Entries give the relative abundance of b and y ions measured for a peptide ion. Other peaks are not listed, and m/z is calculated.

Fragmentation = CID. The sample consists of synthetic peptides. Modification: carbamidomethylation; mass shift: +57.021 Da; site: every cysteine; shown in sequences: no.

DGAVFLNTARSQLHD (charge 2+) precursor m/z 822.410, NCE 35
244.093 / 2.4 <b3>
271.104 / 9.1 <y2>
343.161 / 4.7 <b4>
384.188 / 4.7 <y3>
464.236 / 4.7 <y8²⁺>
490.230 / 5.2 <b5>
512.246 / 2.3 <y4>
521.257 / 2.7 <y9²⁺>
523.275 / 3.0 <b10²⁺>
577.799 / 5.4 <y10²⁺>
599.278 / 10.4 <y5>
603.314 / 4.0 <b6>
630.820 / 7.2 <b12²⁺>
651.333 / 19.2 <y11²⁺>
687.362 / 4.6 <b13²⁺>
700.868 / 11.2 <y12²⁺>
717.357 / 4.9 <b7>
736.386 / 9.8 <y13²⁺>
755.379 / 100.0 <y6>
755.892 / 100.0 <b14²⁺>
764.897 / 53.4 <y14²⁺>
826.417 / 1.3 <y7>
889.441 / 2.3 <b9>
927.464 / 11.5 <y8>
1041.507 / 24.7 <y9>
1045.542 / 13.1 <b10>
1132.575 / 5.0 <b11>
1154.591 / 15.6 <y10>
1260.633 / 12.6 <b12>
1301.660 / 13.1 <y11>
1373.717 / 47.8 <b13>
1400.728 / 0.3 <y12>

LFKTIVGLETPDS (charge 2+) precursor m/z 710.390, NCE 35
221.077 / 1.6 <y2>
261.160 / 2.0 <b2>
318.130 / 93.2 <y3>
380.242 / 0.4 <b7²⁺>
389.255 / 4.3 <b3>
419.177 / 48.7 <y4>
490.302 / 4.5 <b4>
501.305 / 1.3 <b9²⁺>
548.220 / 26.8 <y5>
551.829 / 2.5 <b10²⁺>
580.314 / 2.9 <y11²⁺>
600.355 / 2.4 <b11²⁺>
603.386 / 27.6 <b5>
653.848 / 8.0 <y12²⁺>
657.869 / 16.9 <b12²⁺>
661.304 / 7.5 <y6>
702.455 / 43.3 <b6>
718.325 / 27.9 <y7>
759.476 / 10.7 <b7>
817.394 / 42.6 <y8>
872.560 / 100.0 <b8>
930.478 / 3.9 <y9>
1001.603 / 63.3 <b9>
1031.526 / 17.2 <y10>
1102.651 / 90.8 <b10>
1159.620 / 14.6 <y11>
1199.703 / 0.1 <b11>
1306.689 / 0.5 <y12>
1314.730 / 0.2 <b12>

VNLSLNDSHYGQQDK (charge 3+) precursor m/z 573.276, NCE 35
214.119 / 16.5 <b2>
262.140 / 0.4 <y2>
288.143 / 0.2 <y5²⁺>
327.203 / 7.7 <b3>
390.198 / 0.2 <y3>
414.235 / 2.5 <b4>
438.204 / 1.3 <y7²⁺>
481.720 / 12.6 <y8²⁺>
490.743 / 1.7 <b9²⁺>
518.257 / 0.7 <y4>
527.319 / 2.5 <b5>
539.233 / 3.8 <y9²⁺>
575.278 / 0.1 <y5>
596.255 / 21.3 <y10²⁺>
600.786 / 0.2 <b11²⁺>
641.362 / 0.6 <b6>
652.797 / 57.3 <y11²⁺>
696.313 / 100.0 <y12²⁺>
728.844 / 0.4 <b13²⁺>
738.342 / 4.9 <y6>
752.855 / 78.3 <y13²⁺>
756.389 / 2.2 <b7>
786.358 / 1.9 <b14²⁺>
809.876 / 31.8 <y14²⁺>
843.421 / 0.4 <b8>
875.401 / 0.6 <y7>
962.433 / 1.0 <y8>
980.480 / 0.2 <b9>
1077.460 / 0.2 <y9>
1191.503 / 0.1 <y10>
1328.623 / 0.1 <b12>

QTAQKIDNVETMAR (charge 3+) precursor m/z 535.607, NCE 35
175.119 / 5.6 <y1>
189.102 / 0.2 <y3²⁺>
230.114 / 3.6 <b2>
239.626 / 2.6 <y4²⁺>
246.156 / 5.9 <y2>
279.156 / 0.1 <b5²⁺>
301.151 / 2.3 <b3>
304.147 / 3.4 <y5²⁺>
335.698 / 1.2 <b6²⁺>
353.681 / 2.7 <y6²⁺>
377.197 / 12.5 <y3>
393.211 / 2.0 <b7²⁺>
410.703 / 3.1 <y7²⁺>
429.209 / 2.5 <b4>
450.233 / 2.4 <b8²⁺>
468.216 / 12.2 <y8²⁺>
478.244 / 69.2 <y4>
499.767 / 9.6 <b9²⁺>
557.304 / 1.3 <b5>
564.288 / 4.8 <b10²⁺>
588.806 / 24.5 <y10²⁺>
607.287 / 100.0 <y5>
614.812 / 2.1 <b11²⁺>
652.835 / 4.1 <y11²⁺>
670.388 / 1.6 <b6>
680.332 / 1.4 <b12²⁺>
688.354 / 40.1 <y12²⁺>
706.355 / 11.0 <y6>
715.851 / 1.9 <b13²⁺>
738.877 / 5.2 <y13²⁺>
785.415 / 1.3 <b7>
820.398 / 15.6 <y7>
899.458 / 0.4 <b8>
935.425 / 5.6 <y8>
998.527 / 0.6 <b9>
1048.509 / 0.8 <y9>
1176.604 / 0.3 <y10>

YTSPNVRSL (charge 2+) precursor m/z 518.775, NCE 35
219.134 / 2.4 <y2>
265.118 / 29.5 <b2>
343.203 / 12.5 <y6²⁺>
352.150 / 3.3 <b3>
375.235 / 11.7 <y3>
386.719 / 58.8 <y7²⁺>
409.711 / 0.9 <b7²⁺>
437.243 / 3.0 <y8²⁺>
449.203 / 0.5 <b4>
453.227 / 11.5 <b8²⁺>
474.303 / 14.1 <y4>
563.246 / 0.8 <b5>
588.346 / 5.9 <y5>
662.314 / 3.7 <b6>
685.399 / 61.9 <y6>
772.431 / 100.0 <y7>
818.416 / 2.9 <b7>
873.479 / 4.2 <y8>
905.448 / 1.5 <b8>

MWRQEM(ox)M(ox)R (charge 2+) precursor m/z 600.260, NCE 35
175.119 / 5.8 <y1>
318.127 / 19.1 <b2>
322.154 / 3.4 <y2>
366.168 / 0.8 <b5²⁺>
441.700 / 8.4 <y6²⁺>
469.190 / 54.3 <y3>
474.228 / 39.3 <b3>
513.204 / 34.7 <b7²⁺>
534.739 / 18.5 <y7²⁺>
726.291 / 25.0 <y5>
731.329 / 100.0 <b5>
878.365 / 10.1 <b6>
882.392 / 3.1 <y6>
1025.400 / 15.4 <b7>